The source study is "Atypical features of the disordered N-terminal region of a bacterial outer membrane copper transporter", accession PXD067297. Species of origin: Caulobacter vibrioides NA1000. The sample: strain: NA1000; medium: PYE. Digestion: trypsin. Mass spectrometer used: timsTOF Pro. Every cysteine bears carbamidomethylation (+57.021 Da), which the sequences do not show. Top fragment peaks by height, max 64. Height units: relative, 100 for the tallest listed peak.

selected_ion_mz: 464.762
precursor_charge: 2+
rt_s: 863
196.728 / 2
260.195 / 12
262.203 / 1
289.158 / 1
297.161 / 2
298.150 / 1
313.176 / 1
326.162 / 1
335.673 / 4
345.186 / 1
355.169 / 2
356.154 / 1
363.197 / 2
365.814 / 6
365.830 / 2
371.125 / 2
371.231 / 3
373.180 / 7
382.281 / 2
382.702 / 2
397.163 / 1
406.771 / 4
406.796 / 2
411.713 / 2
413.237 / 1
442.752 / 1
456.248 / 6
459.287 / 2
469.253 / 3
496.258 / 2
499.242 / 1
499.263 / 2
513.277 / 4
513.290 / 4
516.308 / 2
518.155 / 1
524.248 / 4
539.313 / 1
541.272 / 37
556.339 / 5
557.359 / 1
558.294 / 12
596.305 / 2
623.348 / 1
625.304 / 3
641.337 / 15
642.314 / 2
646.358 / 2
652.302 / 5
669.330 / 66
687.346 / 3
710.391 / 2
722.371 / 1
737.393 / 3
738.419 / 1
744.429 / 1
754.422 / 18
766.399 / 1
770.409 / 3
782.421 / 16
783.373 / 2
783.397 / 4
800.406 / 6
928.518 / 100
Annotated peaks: y2 at 260.195; b6-H2O++ at 326.162; a3 at 345.186; b3-H2O at 355.169; b3-NH3 at 356.154; y3-NH3 at 371.231; b3 at 373.180; b7-H2O++ at 382.702; prec-NH3++ at 456.248; y4 at 459.287; a5 at 513.277; b5-NH3 at 524.248; y5-NH3 at 539.313; b5 at 541.272; y5 at 556.339; a6 at 641.337; b6-NH3 at 652.302; b6 at 669.330; y7-H2O at 754.422; b7 at 782.421; prec at 928.518
Assignment: RDTPAQLK - high
Explained intensity: 75%
Bonds covered: 5 of 7
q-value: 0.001
Measured neutral mass: 927.509 Da
Termini: one end was not made by the enzyme